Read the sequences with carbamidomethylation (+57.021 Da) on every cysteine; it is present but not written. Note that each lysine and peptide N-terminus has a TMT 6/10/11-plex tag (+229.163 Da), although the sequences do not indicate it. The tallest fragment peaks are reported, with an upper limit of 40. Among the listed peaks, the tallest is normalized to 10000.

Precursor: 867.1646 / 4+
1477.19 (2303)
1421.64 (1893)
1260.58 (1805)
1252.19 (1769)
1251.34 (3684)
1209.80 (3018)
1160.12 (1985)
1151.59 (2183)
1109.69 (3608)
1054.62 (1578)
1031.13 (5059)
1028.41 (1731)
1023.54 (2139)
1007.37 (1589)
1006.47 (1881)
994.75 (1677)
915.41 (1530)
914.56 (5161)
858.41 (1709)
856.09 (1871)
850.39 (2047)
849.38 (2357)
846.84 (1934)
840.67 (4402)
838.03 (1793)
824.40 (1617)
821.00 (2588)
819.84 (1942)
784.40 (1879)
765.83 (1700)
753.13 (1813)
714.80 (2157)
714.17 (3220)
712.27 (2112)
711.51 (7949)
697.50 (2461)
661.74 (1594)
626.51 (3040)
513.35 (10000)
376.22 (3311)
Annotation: 376.22 [y1], 513.35 [y2], 626.51 [y3], 697.50 [y4], 784.40 [y5], 819.84 [y12^2], 821.00 [y19^3], 1006.47 [b8], 1421.64 [b11], 711.51 [b11^2], 914.56 [b15^2], 994.75 [b16^2], 1109.69 [b18^2], 1160.12 [b19^2], 1209.80 [b20^2], 1477.19 [b25^2], 1031.13 [b26^3], 1251.34 [b21-H2O^2], 849.38 [a7]
Candidates:
1) TGDAESSEMQRPPPDCDDTVTYSALHK (fairly confident)
Modifications: only the fixed ones | Monoisotopic mass: 3464.6230 Da | Precursor error: +1.8 ppm | Bond coverage: 12 of 26 | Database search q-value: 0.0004 | Protein match: B-cell receptor CD22 (CD22, P20273) | Taxon: Homo sapiens | Measured neutral mass: 3464.629 Da

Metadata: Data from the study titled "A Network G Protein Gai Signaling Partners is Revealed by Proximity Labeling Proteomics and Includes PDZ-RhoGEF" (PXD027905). The sample analysed here came from Homo sapiens. Proteolysis was carried out with trypsin. How were the spectra acquired? On Orbitrap Fusion, using CID. Fragment m/z values are accurate only to about 0.5.